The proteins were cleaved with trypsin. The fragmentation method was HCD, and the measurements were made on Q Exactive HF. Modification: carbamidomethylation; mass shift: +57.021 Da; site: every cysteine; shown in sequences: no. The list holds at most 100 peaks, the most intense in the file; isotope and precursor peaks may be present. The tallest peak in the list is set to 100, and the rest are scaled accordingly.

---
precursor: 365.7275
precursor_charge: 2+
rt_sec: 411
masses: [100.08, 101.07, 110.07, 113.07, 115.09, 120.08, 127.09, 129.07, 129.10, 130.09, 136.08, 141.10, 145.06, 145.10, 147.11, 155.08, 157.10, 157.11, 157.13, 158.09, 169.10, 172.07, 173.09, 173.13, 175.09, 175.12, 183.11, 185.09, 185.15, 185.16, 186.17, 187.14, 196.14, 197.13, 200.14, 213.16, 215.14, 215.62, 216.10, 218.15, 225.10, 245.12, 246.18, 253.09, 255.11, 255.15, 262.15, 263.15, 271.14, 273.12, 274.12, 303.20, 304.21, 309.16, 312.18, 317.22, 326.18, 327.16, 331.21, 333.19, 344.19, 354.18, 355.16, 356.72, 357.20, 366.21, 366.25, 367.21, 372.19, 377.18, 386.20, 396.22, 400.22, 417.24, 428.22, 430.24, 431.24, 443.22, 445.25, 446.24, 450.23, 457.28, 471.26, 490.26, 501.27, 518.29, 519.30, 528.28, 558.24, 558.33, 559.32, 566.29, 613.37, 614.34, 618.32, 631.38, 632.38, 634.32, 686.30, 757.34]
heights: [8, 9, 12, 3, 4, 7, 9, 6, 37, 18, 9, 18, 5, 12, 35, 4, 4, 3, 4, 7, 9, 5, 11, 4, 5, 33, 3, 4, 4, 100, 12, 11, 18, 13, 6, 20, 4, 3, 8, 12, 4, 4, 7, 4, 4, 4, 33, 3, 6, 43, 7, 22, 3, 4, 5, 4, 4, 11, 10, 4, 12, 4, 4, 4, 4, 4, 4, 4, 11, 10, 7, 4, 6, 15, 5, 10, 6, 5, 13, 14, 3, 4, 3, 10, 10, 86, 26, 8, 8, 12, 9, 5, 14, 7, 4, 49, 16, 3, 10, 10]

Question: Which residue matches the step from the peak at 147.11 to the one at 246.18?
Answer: The step is 99.07; valine (V) has residue mass 99.07 and matches it.

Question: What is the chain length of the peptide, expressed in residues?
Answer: 7 residues long.

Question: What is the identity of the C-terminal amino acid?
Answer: Lysine, written K.

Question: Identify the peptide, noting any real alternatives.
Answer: VLTNGVK (0.99)

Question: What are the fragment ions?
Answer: 185.16: a2; 518.29: y5; 631.38: y6; 273.12: internal-TNG; 129.10: y1-H2O; 147.11: y1; 519.30: y5 13C; 303.20: y3; 213.16: b2; 130.09: y1-NH3; 632.38: y6 13C; 417.24: y4; 613.37: y6-H2O; 186.17: a2 13C; 372.19: internal-TNGV; 501.27: y5-NH3; 246.18: y2; 386.20: internal-LTNG; 274.12: internal-TNG 13C; 400.22: y4-NH3; 271.14: internal-NGV; 356.72: prec-H2O²⁺; 255.11: internal-TNG-H2O; 304.21: y3 13C

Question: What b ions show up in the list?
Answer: b2.